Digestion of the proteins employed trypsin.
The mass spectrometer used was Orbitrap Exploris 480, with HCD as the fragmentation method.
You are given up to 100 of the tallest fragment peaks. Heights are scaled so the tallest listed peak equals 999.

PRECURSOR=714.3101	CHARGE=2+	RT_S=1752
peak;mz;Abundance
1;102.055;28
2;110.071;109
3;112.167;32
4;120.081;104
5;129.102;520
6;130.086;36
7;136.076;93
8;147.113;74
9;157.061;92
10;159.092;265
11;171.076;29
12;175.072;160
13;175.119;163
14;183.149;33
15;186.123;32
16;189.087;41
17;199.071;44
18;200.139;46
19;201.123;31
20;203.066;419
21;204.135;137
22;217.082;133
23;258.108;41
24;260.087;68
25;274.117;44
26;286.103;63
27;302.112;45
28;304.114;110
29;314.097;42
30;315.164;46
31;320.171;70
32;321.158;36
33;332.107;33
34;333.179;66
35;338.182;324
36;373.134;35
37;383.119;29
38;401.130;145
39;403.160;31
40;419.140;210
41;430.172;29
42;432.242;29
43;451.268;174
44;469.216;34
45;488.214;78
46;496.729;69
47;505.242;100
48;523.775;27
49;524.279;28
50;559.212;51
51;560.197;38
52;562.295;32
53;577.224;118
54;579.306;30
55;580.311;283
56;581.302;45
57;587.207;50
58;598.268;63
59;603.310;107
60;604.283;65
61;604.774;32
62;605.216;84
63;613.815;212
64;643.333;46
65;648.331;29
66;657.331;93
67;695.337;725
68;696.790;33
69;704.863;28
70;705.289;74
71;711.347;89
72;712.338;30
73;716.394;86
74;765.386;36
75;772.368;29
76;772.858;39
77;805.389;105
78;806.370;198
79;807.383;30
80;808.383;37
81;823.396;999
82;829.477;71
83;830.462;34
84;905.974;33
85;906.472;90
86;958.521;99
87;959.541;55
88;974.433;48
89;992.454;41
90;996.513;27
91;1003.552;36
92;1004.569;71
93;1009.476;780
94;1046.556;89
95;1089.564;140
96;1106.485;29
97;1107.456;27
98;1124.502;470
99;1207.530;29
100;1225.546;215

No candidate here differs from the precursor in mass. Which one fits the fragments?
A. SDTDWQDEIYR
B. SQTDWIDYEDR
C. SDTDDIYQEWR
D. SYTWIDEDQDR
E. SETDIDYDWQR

Chosen: A (SDTDWQDEIYR).

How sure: 99%
Assigned peaks:
| m/z | ion |
|---|---|
| 102.06 | immonium E |
| 136.08 | immonium Y |
| 159.09 | immonium W |
| 175.07 | a2 |
| 175.12 | y1 |
| 189.09 | internal DT-CO |
| 199.07 | internal DT-H2O |
| 203.07 | b2 |
| 217.08 | internal DT |
| 274.12 | internal DW-CO |
| 286.10 | b3-H2O |
| 302.11 | internal DW |
| 304.11 | b3 |
| 314.10 | internal DTD-H2O |
| 320.17 | y2-H2O |
| 321.16 | y2-NH3 |
| 332.11 | internal DTD |
| 338.18 | y2 |
| 373.13 | internal QDE |
| 401.13 | b4-H2O |
| 403.16 | internal TDW |
| 419.14 | b4 |
| 430.17 | internal DWQ |
| 451.27 | y3 |
| 496.73 | y7-NH3++ |
| 505.24 | y7++ |
| 559.21 | internal WQDE |
| 562.30 | y4-H2O |
| 577.22 | a5 |
| 580.31 | y4 |
| 587.21 | b5-H2O |
| 605.22 | b5 |
| 695.34 | y5 |
| 805.39 | y6-H2O |
| 806.37 | y6-NH3 |
| 823.40 | y6 |
| 992.45 | y7-NH3 |
| 1009.48 | y7 |
| 1106.49 | y8-H2O |
| 1124.50 | y8 |
| 1207.53 | y9-H2O |
| 1225.55 | y9 |